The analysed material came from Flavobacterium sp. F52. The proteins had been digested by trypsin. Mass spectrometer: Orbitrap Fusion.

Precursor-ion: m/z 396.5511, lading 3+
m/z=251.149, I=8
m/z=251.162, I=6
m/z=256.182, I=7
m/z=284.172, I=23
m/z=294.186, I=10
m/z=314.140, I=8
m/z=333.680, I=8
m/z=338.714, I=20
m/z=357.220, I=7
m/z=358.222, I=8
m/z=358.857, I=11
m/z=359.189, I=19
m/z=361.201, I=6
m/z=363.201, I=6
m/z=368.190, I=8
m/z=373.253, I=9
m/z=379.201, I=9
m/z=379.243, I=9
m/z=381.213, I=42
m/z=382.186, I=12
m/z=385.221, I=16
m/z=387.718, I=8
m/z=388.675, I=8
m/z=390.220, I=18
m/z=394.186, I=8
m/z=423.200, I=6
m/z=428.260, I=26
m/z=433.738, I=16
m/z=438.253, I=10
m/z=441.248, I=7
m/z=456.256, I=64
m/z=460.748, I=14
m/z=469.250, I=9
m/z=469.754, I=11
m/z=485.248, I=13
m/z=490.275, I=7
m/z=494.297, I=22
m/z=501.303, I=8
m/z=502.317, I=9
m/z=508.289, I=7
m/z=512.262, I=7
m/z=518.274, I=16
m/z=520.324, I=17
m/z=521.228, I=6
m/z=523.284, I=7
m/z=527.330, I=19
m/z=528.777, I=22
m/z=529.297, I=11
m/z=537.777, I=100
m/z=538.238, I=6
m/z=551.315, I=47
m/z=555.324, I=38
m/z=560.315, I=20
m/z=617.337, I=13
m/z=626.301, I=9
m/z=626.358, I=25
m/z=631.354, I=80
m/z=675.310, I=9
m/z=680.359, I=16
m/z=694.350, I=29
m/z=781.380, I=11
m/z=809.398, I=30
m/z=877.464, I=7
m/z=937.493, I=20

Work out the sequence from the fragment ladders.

The neutral mass calculated from the precursor m/z 396.5511 and charge 3+ is 1186.631 Da.

y ions: C-terminus first, starting mass water plus a proton (19.018):
y2 294.186: +275.168 = a gap (could be F + K, in either order)
y3 381.213: +87.027 = S
y4 494.297: +113.084 = L/I
y5 551.315: +57.018 = G
y6 680.359: +129.044 = E
y7 809.398: +129.039 = E
y8 937.493: +128.095 = K
MH+ minus the last y ion: 250.15 = a gap (could be H + L/I, in either order)

b fragments, read from the N-terminus, starting with one proton (1.007):
b2 251.149: +250.142 = a gap (could be H + L/I, in either order)
b3 379.243: +128.094 = K
b4 508.289: +129.046 = E
b? 694.350: +186.061 = a gap (could be W, or A + D, or E + G, in either order)

What the steps support is {250.142}KEEGLS{275.168}; they leave the rest open. Read L as L or I.

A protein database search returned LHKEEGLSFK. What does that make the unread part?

250.142 = LH (calculated 250.143)
275.168 = FK (calculated 275.163)
The peptide's calculated mass is 1186.635 Da.

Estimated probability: 99%
Interpreted peaks: 251.149 (b2), 294.186 (y2), 358.857 (y9 3+), 363.201 (y3-H2O), 379.243 (b3), 381.213 (y3), 469.250 (y8 2+), 490.275 (b4-H2O), 494.297 (y4), 508.289 (b4), 512.262 (b9-H2O 2+), 528.777 (y9-H2O 2+), 537.777 (y9 2+), 551.315 (y5), 680.359 (y6), 694.350 (b6), 809.398 (y7), 937.493 (y8)
Probable co-eluting peptide: VREAVAYLHK (3+), giving 284.172 (y2), 385.221 (b3), 456.256 (b4), 555.324 (b5), 560.315 (y4), 626.358 (b6), 631.354 (y5)